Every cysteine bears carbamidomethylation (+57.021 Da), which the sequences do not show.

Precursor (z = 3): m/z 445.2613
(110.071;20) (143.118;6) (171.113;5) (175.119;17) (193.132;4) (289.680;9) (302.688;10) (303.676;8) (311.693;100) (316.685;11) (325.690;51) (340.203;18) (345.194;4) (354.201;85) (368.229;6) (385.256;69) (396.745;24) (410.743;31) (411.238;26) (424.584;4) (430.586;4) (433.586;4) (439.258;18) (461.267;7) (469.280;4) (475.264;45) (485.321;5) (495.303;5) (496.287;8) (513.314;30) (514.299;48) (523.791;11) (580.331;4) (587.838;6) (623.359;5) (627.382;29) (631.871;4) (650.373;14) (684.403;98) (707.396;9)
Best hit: AARLTHGLEPLR
Probability: 99%
Also possible: none found
Mods: none | Precursor mass error: -0.4 ppm | Cleavages seen: 8 of 11 | Precursor neutral mass: 1332.762 Da | Order not fixed by the main ion series: A2-T5
Assignments:
(110.071;20)(immonium H) (143.118;6)(GL-CO internal) (171.113;5)(GL internal) (175.119;17)(y1) (193.132;4)(y3 2+) (289.680;9)(unassigned) (302.688;10)(unassigned) (303.676;8)(unassigned) (311.693;100)(unassigned) (316.685;11)(b6-H2O 2+) (325.690;51)(b6 2+) (340.203;18)(unassigned) (345.194;4)(b7-H2O 2+) (354.201;85)(b7 2+) (368.229;6)(y3-NH3) (385.256;69)(y3) (396.745;24)(unassigned) (410.743;31)(b8 2+) (411.238;26)(y7 2+) (424.584;4)(unassigned) (430.586;4)(unassigned) (433.586;4)(unassigned) (439.258;18)(precursor-H2O 3+) (461.267;7)(unassigned) (469.280;4)(unassigned) (475.264;45)(b9 2+) (485.321;5)(a5) (495.303;5)(b5-H2O) (496.287;8)(b5-NH3) (513.314;30)(b5) (514.299;48)(y4) (523.791;11)(b10 2+) (580.331;4)(b11 2+) (587.838;6)(y10-NH3 2+) (623.359;5)(y11-NH3 2+) (627.382;29)(y5) (631.871;4)(y11 2+) (650.373;14)(b6) (684.403;98)(y6) (707.396;9)(b7)

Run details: Conditions of this sample: run type: standard. The data were collected using HCD fragmentation. Sample: chemically synthesised peptides.